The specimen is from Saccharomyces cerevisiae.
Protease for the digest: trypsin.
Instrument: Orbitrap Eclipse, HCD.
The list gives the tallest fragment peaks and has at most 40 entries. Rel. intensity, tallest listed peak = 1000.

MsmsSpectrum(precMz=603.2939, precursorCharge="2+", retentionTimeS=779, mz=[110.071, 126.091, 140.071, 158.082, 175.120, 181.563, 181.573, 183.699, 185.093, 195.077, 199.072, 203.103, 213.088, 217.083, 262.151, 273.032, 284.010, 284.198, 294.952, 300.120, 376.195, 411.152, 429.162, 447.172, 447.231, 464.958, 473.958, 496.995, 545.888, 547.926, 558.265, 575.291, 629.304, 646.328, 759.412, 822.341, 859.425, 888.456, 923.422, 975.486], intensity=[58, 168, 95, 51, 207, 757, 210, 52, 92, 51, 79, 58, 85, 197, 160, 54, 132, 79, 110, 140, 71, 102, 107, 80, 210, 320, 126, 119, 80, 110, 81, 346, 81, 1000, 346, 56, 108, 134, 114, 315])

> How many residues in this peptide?
11 residues in total.

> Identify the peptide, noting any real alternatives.
ETSEIAQANSR
Estimated confidence: confident, 99%

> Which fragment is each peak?
175.120 y1 | 262.151 y2 | 376.195 y3 | 447.231 y4 | 575.291 y5 | 646.328 y6 | 759.412 y7 | 888.456 y8 | 975.486 y9 | 447.172 b4 | 558.265 y5-NH3 | 629.304 y6-NH3 | 213.088 b2-H2O | 300.120 b3-H2O | 429.162 b4-H2O | 203.103 a2 | 199.072 int. SE-H2O | 217.083 int. SE